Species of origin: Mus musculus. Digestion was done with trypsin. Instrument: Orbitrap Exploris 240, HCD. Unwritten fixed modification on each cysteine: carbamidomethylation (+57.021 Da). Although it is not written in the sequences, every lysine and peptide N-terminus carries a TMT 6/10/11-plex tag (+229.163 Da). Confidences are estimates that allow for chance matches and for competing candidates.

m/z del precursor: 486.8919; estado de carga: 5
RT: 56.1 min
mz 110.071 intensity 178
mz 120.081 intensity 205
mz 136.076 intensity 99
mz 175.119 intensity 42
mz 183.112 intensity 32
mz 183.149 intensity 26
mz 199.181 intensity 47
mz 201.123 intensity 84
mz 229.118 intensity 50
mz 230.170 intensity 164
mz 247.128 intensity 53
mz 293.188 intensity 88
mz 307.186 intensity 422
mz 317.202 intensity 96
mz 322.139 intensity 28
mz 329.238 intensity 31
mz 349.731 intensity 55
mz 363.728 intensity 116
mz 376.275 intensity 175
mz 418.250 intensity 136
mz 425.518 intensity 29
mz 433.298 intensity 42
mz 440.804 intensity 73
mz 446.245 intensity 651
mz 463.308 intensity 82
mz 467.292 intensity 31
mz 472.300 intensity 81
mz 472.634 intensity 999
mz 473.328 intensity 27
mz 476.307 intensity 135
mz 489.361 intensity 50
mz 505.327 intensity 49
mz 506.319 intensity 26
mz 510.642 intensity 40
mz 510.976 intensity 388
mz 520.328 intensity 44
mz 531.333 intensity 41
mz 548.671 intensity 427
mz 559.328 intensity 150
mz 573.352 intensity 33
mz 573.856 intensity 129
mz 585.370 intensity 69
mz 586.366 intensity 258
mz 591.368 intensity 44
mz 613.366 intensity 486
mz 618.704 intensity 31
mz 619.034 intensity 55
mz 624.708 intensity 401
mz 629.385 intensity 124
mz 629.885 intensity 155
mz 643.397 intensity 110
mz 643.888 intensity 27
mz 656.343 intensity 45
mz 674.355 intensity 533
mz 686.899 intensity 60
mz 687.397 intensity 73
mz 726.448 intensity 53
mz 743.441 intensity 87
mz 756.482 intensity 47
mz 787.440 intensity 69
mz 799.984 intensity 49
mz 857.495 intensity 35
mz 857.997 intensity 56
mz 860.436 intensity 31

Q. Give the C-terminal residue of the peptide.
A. Lysine, K.

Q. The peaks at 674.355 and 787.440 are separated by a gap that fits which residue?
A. gap=113.085; residue=leucine or isoleucine (L/I); residue mass=113.084

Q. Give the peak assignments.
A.
Imm-H: 110.071
Imm-F: 120.081
internal-ID-CO: 201.123
internal-ID: 229.118
intact tag: 230.170
b1: 317.202
y1: 376.275
a2: 418.250
y3 2+: 440.804
b2: 446.245
y7 3+: 472.634
y4 2+: 505.327
y8 3+: 510.976
a3: 531.333
y9 3+: 548.671
b3: 559.328
y5 2+: 573.856
y10 3+: 586.366
y11 3+: 624.708
y6-NH3 2+: 643.397
b4-H2O: 656.343
b4: 674.355
b5: 787.440

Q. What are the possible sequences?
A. SEIDLLDIRHEFKK
Probability correct: 0.99
Also possible: nothing close

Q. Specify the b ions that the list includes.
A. b1, b2, b3, b4 and b5.

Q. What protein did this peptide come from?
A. Annexin A3 (Anxa3, O35639), residues 280 to 293.

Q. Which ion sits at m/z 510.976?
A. The ion y8 3+ accounts for m/z 510.976: the last 8 residues (DIRHEFKK), charge 3+.